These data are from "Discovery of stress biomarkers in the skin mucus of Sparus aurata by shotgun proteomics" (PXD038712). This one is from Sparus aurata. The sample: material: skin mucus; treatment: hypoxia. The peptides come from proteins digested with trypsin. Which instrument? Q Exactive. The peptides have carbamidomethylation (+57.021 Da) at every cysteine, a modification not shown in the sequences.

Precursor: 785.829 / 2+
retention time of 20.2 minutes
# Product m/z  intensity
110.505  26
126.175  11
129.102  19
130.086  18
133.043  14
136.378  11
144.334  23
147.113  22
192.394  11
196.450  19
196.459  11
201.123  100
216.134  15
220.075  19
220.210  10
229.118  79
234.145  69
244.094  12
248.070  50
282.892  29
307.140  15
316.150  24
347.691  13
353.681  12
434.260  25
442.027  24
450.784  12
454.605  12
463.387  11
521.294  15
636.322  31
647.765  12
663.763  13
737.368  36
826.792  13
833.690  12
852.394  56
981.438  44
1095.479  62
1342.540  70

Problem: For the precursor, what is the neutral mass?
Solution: Computed: 1569.643 Da. Method: (m/z − 1.00728) × 2.

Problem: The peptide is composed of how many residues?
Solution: 14 residues.

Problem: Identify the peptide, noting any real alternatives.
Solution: VESCNEDTDSSISK [secure]

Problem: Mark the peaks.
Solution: {"129.102": "y1-18", "130.086": "y1-17", "133.043": "Imm-C(cam)", "147.113": "y1", "201.123": "a2", "216.134": "y2-18", "220.075": "internal-SC-28", "229.118": "b2", "234.145": "y2", "244.094": "internal-NE", "248.070": "internal-SC", "316.150": "b3", "434.260": "y4", "521.294": "y5", "636.322": "y6", "737.368": "y7", "852.394": "y8", "981.438": "y9", "1095.479": "y10", "1342.540": "y12"}

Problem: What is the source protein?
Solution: Vasodilator stimulated phosphoprotein a (VASP, A0A671TTK8), residues 280 to 293.

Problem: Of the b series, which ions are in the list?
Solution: b2 and b3.